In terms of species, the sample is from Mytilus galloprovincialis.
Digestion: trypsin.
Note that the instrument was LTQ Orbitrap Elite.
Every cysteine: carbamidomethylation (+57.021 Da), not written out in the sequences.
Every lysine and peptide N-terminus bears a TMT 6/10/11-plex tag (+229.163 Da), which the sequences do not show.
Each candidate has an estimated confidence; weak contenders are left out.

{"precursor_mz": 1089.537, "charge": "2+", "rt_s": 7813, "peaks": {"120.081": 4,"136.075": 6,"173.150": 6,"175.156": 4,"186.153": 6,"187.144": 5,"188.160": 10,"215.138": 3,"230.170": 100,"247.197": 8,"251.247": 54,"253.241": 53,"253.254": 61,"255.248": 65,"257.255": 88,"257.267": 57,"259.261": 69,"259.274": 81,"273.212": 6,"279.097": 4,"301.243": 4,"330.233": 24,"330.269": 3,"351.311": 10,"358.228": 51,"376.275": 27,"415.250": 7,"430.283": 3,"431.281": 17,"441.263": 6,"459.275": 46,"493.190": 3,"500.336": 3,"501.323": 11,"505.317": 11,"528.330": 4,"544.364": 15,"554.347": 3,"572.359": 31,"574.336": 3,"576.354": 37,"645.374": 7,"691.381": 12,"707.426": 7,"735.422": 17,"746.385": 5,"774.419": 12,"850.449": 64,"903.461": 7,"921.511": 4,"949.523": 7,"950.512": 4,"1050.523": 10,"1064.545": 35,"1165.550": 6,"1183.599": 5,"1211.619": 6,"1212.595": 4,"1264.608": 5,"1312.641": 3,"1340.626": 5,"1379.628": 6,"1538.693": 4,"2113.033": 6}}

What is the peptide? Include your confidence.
{"QTLYDVDFEM[Oxidation]DAEK": "firm"}

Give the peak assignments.
whole tag 230.170; b(5)+ 850.449; b(1)+ 358.228; b(2)+ 459.275; y(3)+ 576.354; b(7)+ 1064.545; b(3)+ 572.359; y(1)+ 376.275; a(1)+ 330.233; a(2)+ 431.281; b(4)+ 735.422; a(3)+ 544.364; y(5)-CH4SO+ 774.419; y(4)+ 691.381; y(2)+ 505.317; y(7)-CH4SO+ 1050.523; y(6)-CH4SO+ 903.461; b(6)+ 949.523; a(4)+ 707.426; b(8)+ 1211.619; immonium Y 136.075; y(8)-CH4SO+ 1165.550; b(2)-H2O+ 441.263; immonium F 120.081; b(3)-H2O+ 554.347; int YDVD 493.190

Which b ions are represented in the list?
b1, b2, b3, b4, b5, b6, b7 and b8.

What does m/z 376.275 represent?
The ion y(1)+ gives the peak at m/z 376.275; it corresponds to the last residue (K), charge 1+.